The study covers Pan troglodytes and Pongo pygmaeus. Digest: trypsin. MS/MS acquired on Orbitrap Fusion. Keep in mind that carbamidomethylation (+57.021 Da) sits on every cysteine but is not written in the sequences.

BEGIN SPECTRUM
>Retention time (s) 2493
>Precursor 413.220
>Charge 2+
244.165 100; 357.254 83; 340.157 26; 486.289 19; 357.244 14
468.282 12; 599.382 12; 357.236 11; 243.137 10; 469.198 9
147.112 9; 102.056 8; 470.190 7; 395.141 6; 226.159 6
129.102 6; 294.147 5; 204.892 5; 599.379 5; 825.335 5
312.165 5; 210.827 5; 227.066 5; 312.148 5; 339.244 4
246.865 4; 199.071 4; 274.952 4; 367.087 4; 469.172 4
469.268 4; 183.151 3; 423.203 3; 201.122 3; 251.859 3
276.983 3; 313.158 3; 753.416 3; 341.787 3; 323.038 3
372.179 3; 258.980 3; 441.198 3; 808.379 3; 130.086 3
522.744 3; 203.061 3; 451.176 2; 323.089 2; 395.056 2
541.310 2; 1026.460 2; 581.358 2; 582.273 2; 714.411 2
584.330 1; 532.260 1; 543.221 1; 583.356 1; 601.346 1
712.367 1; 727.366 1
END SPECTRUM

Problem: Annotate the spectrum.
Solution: 102.056 -> immonium E, 129.102 -> y1-H2O, 130.086 -> y1-NH3, 147.112 -> y1, 199.071 -> a2, 227.066 -> b2, 243.137 -> int. LE, 244.165 -> y2, 340.157 -> b3, 357.254 -> y3, 441.198 -> a4, 451.176 -> b4-H2O, 468.282 -> y4-H2O, 469.198 -> b4, 469.268 -> y4-NH3, 486.289 -> y4, 581.358 -> y5-H2O, 582.273 -> b5, 599.379 -> y5, 714.411 -> y6

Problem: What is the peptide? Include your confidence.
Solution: [-17.0265]-QDLELPK - 0.99

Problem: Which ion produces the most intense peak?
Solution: The peak at m/z 244.165 is assigned to y2, which represents the last 2 residues (PK), charge 1+.

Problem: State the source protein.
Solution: PAEP isoform 6 (CK820_G0012048, A0A2J8NA17, Pan troglodytes), residues 26 to 32.

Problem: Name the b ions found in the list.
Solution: b2, b3, b4 and b5.

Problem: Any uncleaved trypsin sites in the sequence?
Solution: Zero missed sites.